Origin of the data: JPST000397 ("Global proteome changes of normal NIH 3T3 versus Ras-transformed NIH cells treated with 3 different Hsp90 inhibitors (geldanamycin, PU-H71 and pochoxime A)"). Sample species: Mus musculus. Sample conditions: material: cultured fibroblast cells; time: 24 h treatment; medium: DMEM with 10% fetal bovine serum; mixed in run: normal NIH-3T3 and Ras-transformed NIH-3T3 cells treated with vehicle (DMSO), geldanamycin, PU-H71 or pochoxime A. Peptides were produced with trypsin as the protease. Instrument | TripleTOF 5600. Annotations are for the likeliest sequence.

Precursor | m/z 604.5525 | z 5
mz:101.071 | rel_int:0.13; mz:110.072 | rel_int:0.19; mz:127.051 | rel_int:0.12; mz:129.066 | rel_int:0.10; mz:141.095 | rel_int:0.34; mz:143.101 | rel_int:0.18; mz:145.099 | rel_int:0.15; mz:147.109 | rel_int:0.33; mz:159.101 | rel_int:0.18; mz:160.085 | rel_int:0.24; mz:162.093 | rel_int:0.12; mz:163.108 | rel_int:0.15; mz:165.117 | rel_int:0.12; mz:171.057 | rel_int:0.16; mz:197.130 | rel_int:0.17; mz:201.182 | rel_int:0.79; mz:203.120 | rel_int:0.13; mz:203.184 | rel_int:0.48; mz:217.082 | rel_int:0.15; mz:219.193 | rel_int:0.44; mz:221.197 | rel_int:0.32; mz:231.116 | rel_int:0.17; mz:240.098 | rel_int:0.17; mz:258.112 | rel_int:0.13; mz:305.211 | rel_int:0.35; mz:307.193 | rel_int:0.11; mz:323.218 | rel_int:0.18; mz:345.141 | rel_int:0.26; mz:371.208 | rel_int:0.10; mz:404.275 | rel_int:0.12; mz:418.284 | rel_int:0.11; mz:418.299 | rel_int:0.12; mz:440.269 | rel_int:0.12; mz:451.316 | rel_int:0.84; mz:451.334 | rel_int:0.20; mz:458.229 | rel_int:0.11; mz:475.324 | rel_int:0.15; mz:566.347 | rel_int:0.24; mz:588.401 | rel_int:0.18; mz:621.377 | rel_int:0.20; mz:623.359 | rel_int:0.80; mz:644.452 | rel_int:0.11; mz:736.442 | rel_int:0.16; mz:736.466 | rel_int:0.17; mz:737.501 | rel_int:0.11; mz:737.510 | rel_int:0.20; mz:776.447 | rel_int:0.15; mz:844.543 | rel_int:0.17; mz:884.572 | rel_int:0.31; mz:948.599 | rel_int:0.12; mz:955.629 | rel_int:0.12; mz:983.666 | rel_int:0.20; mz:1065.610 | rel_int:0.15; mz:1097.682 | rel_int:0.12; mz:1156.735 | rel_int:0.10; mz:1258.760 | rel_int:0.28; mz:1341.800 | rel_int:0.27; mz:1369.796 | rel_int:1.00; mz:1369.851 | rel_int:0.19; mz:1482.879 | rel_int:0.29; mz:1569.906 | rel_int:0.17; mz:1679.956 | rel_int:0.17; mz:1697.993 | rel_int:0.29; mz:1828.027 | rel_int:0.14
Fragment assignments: 101.071 -> immonium Q, 305.211 -> whole tag, 345.141 -> int. SEQ, 451.316 -> y1, 566.347 -> y2, 621.377 -> b7 2+, 623.359 -> y3, 736.442 -> y4, 737.510 -> b1, 776.447 -> b10-H2O 2+, 884.572 -> b2, 948.599 -> y6, 1097.682 -> b5, 1341.800 -> a8, 1369.796 -> b8, 1482.879 -> b9, 1569.906 -> b10
Ranking: {"[iTRAQ8plex]-K[iTRAQ8plex]FVGGSGQISEQIMVLLGDK[iTRAQ8plex]": "99%"}
PTMs: an iTRAQ 8-plex tag on the N-terminus, an iTRAQ 8-plex tag on K1 and an iTRAQ 8-plex tag on K20
Formula: C114[13C]21H228N33[15N]3O38S
Calculated mass: 3017.7352 Da
Share of listed intensity explained: 38%
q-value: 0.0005
Species: Mus musculus
Measured neutral mass: 3017.726 Da